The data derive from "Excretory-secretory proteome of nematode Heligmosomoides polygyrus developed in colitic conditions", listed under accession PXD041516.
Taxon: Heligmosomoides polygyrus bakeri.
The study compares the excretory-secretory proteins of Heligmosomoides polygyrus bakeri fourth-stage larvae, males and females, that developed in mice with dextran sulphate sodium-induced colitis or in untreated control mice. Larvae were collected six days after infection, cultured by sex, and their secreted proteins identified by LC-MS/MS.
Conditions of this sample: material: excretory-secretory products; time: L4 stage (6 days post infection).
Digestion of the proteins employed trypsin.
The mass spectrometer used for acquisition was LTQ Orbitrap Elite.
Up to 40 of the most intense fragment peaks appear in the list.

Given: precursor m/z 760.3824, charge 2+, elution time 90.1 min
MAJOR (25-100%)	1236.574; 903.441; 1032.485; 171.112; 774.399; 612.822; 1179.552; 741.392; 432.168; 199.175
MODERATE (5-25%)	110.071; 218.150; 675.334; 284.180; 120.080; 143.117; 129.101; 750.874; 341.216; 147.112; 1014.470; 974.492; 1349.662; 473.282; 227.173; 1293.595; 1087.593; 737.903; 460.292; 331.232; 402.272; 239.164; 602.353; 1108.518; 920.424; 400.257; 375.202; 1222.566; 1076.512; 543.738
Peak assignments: y1 at 147.112 | y2 at 218.150 | y3 at 331.232 | y4 at 402.272 | y6 at 602.353 | y8 at 774.399 | y9 at 903.441 | y10 at 1032.485 | y11 at 1179.552 | y12 at 1236.574 | y13 at 1349.662 | y13²⁺ at 675.334 | b2 at 171.112 | b4 at 341.216 | y1-H2O at 129.101 | y10-H2O at 1014.470 | a2 at 143.117 | imm. F at 120.080
Peptide matches: {"VALGFQ(+0.98)EGDEAALAK": "99%"}
Chemical formula: C67H106N16O24 | Theoretical neutral mass: 1518.7566 Da | Precursor mass error: -4.2 ppm | Organism: Heligmosomoides polygyrus